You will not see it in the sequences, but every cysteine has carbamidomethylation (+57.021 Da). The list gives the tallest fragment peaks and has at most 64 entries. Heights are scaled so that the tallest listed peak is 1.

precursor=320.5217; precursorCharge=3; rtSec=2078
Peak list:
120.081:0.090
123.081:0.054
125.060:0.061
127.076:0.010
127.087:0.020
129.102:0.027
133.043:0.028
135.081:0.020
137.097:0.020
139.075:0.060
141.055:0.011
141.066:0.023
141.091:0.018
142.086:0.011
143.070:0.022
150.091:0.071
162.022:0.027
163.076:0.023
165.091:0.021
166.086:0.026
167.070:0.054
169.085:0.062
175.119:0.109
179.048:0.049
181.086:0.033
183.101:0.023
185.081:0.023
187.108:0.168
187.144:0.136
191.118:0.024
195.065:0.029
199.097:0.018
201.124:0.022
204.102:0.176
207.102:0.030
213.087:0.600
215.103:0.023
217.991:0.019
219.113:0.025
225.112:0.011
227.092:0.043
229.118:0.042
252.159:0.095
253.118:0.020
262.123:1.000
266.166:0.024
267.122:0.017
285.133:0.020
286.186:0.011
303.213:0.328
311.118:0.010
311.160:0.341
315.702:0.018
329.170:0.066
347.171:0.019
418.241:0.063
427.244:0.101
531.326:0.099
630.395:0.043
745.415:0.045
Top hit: TLDVLDKR
ID confidence: 99%
Also possible: none in contention
Formula: C41H74N12O14
Monoisotopic mass: 958.5447 Da
Mass error: -1.5 ppm
Matched intensity: 19%
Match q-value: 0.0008
Organism: Mus musculus
Measured neutral mass: 958.543 Da
Residues whose order the peaks leave open: T1-L2
What each peak is:
ion	m/z
y1	175.119
y2	303.213
y3	418.241
y4	531.326
y4^2	266.166
y5	630.395
y5^2	315.702
y6	745.415
y2-17	286.186
a2	187.144

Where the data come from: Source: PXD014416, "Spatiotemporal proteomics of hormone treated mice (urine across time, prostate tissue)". Organism of origin: Mus musculus. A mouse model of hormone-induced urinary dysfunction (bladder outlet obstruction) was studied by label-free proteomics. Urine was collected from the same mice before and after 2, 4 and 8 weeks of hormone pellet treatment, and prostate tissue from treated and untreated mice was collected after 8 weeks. Experimental condition: material: urine; treatment: untreated (before hormone pellet); time: 0 weeks. The protein sample was treated with trypsin for digestion. Instrument used: Q Exactive. Fragmentation used: HCD.